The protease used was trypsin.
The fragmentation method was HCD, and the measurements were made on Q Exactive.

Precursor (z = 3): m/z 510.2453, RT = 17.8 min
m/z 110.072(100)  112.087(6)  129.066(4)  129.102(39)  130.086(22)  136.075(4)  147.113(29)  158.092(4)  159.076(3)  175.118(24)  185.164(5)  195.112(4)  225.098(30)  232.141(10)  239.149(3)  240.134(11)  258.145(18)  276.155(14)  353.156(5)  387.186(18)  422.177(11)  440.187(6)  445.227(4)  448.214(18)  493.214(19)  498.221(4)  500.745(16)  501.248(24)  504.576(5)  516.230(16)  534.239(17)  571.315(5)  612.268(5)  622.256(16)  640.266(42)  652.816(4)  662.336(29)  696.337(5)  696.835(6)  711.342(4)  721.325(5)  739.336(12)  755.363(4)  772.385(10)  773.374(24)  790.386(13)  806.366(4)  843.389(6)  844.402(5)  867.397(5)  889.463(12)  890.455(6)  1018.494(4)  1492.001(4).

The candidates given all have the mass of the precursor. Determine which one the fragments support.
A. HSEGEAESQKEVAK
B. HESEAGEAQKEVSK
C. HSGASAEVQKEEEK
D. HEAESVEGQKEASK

Option: C; peptide: HSGASAEVQKEEEK. Ion types: b and y; matched: 4 for A, 3 for B, 16 for C and 2 for D.

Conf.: 0.99
Marked peaks: {"110.07": "H immonium", "129.07": "GA internal", "129.10": "y1-H2O", "130.09": "y1-NH3", "147.11": "y1", "159.08": "AS internal", "225.10": "b2", "258.15": "y2-H2O", "276.16": "y2", "353.16": "b4", "387.19": "y3-H2O", "422.18": "b5-H2O", "440.19": "b5", "445.23": "y7^2", "493.21": "b6-H2O", "500.75": "y8-H2O^2", "501.25": "y8-NH3^2", "504.58": "precursor-NH3^3", "516.23": "y4-H2O", "534.24": "y4", "622.26": "b7-H2O", "640.27": "b7", "652.82": "y12^2", "662.34": "y5", "696.34": "y13^2", "696.84": "y13^2 iso1", "711.34": "a8", "721.33": "b8-H2O", "739.34": "b8", "772.39": "y6-H2O", "773.37": "y6-NH3", "790.39": "y6", "867.40": "b9", "889.46": "y7", "1018.49": "y8"}